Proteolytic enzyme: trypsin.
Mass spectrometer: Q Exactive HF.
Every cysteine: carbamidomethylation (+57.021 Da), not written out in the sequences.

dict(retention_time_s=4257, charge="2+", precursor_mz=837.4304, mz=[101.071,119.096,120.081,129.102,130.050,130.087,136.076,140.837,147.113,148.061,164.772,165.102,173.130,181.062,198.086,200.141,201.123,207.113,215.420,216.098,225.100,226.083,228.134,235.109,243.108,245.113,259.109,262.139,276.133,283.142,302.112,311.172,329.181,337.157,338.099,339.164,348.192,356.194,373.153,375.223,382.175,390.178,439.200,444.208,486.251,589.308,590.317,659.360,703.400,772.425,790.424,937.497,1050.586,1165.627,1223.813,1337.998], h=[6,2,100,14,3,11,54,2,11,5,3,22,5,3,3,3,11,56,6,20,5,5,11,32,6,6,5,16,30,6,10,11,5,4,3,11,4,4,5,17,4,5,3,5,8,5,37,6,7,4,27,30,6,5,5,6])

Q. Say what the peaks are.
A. 120.081 immonium F; 207.113 a2; 136.076 immonium Y; 590.317 y5; 235.109 b2; 276.133 internal-FQ; 937.497 y8; 790.424 y7; 216.098 internal-SQ; 375.223 y3; 262.139 y2; 129.102 y1-H2O; 311.172 internal-LSQ-H2O; 130.087 y1-NH3; 147.113 y1; 228.134 internal-NL; 201.123 internal-SL; 486.251 y4-NH3; 703.400 y6; 245.113 y2-NH3; 101.071 immonium Q; 1050.586 y9; 243.108 internal-QN; 390.178 internal-FQN; 173.130 internal-SL-CO; 329.181 internal-LSQ; 444.208 internal-SQLD; 382.175 b3; 356.194 internal-QNL; 772.425 y7-H2O; 348.192 internal-LFS; 439.200 internal-YFQ; 198.086 internal-SQ-H2O; 200.141 internal-NL-CO

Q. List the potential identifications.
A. AYFQNLFSLSQLDK
Estimated probability: 0.99
Not ruled out: none

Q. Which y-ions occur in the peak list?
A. y1, y2, y3, y5, y6, y7, y8 and y9.